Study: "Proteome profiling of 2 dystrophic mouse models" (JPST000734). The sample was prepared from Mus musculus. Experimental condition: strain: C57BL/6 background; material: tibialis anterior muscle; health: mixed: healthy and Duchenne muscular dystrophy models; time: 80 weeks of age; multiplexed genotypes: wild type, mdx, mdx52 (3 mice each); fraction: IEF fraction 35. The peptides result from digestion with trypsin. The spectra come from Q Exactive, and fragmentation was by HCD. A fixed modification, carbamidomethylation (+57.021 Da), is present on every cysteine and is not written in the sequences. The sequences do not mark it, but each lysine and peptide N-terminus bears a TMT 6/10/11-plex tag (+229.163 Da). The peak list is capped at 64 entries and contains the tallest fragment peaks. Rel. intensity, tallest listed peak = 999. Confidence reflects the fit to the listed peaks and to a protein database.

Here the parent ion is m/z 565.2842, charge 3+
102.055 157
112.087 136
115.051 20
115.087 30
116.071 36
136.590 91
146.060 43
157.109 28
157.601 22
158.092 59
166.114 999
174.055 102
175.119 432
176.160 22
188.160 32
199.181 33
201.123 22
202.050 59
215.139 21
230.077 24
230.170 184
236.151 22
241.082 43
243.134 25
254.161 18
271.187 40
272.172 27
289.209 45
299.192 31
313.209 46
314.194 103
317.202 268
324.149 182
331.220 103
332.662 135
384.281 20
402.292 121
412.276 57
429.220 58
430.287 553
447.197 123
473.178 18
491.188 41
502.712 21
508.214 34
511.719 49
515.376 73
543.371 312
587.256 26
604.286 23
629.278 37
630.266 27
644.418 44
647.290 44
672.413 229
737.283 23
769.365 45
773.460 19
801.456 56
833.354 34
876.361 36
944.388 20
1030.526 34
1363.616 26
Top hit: SLIEEGGDW(diox)DRR [fairly high, 90%]
Mods: dioxidation on W9
Chemical formula: C68[13C]4H113N20[15N]O26
Calculated mass: 1692.8270 Da
Precursor error: +2.2 ppm
Intensity explained: 83%
Bonds covered: 8 of 11
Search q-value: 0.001
Protein: 26S proteasome non-ATPase regulatory subunit 6 (Psmd6, Q99JI4)
Protein's organism: Mus musculus
Measured neutral mass: 1692.831 Da
What each peak is:
166.114  y2++
430.287  b2+
175.119  y1+
543.371  b3+
317.202  b1+
672.413  b4+
230.170  intact tag
324.149  y4-NH3++
102.055  E immonium
112.087  R-NH3 immonium
332.662  y4++
447.197  y7++
402.292  a2+
331.220  y2+
314.194  y2-NH3+
515.376  a3+
158.092  y1-NH3+
429.220  y3-NH3+
412.276  b2-H2O+
801.456  b5+
511.719  y8++
313.209  y2-H2O+
289.209  a1+
647.290  y4-NH3+
644.418  a4+
876.361  y7-NH3+
1030.526  b8+
157.109  y1-H2O+
1363.616  b10+
243.134  internal IE
230.077  internal GGD
157.601  y2-NH3++
215.139  internal IE-CO
502.712  y8-H2O++
115.051  internal GG
773.460  a5+